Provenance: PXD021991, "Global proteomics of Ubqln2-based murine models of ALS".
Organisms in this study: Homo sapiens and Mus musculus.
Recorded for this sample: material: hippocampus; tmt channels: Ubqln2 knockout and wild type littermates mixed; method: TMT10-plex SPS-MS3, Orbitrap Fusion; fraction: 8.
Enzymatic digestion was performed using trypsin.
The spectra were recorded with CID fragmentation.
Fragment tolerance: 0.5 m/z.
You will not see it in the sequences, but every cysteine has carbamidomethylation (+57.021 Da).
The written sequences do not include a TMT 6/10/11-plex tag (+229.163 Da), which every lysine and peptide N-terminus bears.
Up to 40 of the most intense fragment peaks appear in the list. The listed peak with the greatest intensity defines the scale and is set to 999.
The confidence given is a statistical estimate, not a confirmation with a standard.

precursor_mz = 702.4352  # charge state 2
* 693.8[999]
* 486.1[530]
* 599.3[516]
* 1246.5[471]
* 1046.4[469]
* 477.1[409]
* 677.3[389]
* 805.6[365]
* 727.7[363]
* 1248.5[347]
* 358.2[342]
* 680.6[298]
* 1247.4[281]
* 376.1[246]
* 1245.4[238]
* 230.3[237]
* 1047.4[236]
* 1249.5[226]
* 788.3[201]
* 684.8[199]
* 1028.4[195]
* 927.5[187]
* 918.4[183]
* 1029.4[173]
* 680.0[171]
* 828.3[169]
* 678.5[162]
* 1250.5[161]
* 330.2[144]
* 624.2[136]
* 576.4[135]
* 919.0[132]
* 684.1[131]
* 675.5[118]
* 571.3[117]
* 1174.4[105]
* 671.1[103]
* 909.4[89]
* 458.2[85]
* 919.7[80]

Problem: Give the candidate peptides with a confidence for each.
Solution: QQIQTVTK (almost certain)

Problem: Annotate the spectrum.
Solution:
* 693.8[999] ?
* 486.1[530] b2
* 599.3[516] b3
* 1246.5[471] ?
* 1046.4[469] y7
* 477.1[409] y2
* 677.3[389] y4
* 805.6[365] y5
* 727.7[363] ?
* 1248.5[347] ?
* 358.2[342] b1 or y1-H2O
* 680.6[298] ?
* 1247.4[281] ?
* 376.1[246] y1
* 1245.4[238] ?
* 230.3[237] ?
* 1047.4[236] y7 M+1
* 1249.5[226] ?
* 788.3[201] y5-NH3
* 684.8[199] ?
* 1028.4[195] b7
* 927.5[187] b6
* 918.4[183] y6
* 1029.4[173] ?
* 680.0[171] ?
* 828.3[169] b5
* 678.5[162] ?
* 1250.5[161] ?
* 330.2[144] a1 or y4-H2O^2
* 624.2[136] ?
* 576.4[135] y3
* 919.0[132] ?
* 684.1[131] ?
* 675.5[118] ?
* 571.3[117] a3
* 1174.4[105] ?
* 671.1[103] ?
* 909.4[89] b6-H2O
* 458.2[85] a2
* 919.7[80] ?